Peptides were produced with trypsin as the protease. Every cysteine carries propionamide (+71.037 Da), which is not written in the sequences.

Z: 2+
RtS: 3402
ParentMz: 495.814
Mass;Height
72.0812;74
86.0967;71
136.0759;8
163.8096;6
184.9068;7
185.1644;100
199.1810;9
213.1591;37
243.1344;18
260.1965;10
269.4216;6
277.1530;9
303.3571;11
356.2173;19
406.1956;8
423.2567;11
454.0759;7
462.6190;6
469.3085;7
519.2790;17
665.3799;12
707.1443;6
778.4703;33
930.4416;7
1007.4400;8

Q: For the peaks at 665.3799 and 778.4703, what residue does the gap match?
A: Taking the difference yields 113.0904, in agreement with leucine or isoleucine (L/I), residue mass 113.0841.

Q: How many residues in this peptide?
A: 8 amino acid residues.

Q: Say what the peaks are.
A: 260.1965 -> y2+ +IK, 423.2567 -> y3+ +Y, 665.3799 -> y5+ +EL, 778.4703 -> y6+ +L, 213.1591 -> b2+ +VL, 185.1644 -> a2+, 243.1344 -> int. LE, 277.1530 -> int. LY, 356.2173 -> int. LLE, 406.1956 -> int. ELY, 519.2790 -> int. LELY, 72.0812 -> imm(V), 86.0967 -> imm(L/I), 136.0759 -> imm(Y)

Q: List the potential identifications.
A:
1. VLLELYIK (prob. 0.95)

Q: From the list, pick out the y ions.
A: y2, y3, y5 and y6.

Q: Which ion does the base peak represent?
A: Ion: a2+. m/z: 185.1644. Corresponds to the first 2 residues (VL), charge 1+, minus CO.